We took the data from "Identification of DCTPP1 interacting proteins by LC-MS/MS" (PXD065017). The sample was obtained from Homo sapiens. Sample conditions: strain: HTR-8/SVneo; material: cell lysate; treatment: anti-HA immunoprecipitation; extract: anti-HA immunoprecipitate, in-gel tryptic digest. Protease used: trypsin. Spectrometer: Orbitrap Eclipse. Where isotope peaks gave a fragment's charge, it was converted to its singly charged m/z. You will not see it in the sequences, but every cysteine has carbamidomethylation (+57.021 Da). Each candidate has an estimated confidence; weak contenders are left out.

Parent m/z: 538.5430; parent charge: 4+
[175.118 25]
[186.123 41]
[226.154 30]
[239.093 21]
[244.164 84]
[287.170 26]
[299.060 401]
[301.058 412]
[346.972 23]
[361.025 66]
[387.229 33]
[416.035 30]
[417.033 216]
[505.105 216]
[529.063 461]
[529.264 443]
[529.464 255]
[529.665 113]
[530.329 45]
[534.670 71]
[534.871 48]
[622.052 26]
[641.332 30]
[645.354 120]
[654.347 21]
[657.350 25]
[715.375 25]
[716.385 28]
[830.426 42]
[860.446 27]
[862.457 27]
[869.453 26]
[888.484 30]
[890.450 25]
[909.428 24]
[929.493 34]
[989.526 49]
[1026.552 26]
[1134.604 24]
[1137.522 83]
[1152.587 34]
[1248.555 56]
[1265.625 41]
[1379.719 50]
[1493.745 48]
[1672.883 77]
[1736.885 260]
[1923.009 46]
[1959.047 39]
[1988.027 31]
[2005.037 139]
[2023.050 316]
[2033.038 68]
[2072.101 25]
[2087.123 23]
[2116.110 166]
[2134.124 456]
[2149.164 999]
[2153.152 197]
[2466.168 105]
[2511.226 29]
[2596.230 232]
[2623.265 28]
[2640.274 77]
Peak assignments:
ion	m/z
y2-H2O	226.154
y2	244.164
b3	287.170
y7 2+	387.229
y5	530.329
y6	645.354
b8-NH3	869.453
y8	888.484
b16 2+	890.450
y9	989.526
y10	1152.587
y12	1379.719
y15-CH4SO	1672.883
y15	1736.885
y18-CH4SO	1959.047
b18-NH3	1988.027
b18	2005.037
y18	2023.050
Peptide: KTGKPM(ox)INLYTDKDTGKPK
ID confidence: 0.99
PTMs: oxidation on M6 | Molecular formula: C94H159N25O30S | Calculated monoisotopic mass: 2150.1405 Da | From protein: TATA-binding protein-associated factor 2N (TAF15, Q92804) | Protein's organism: Homo sapiens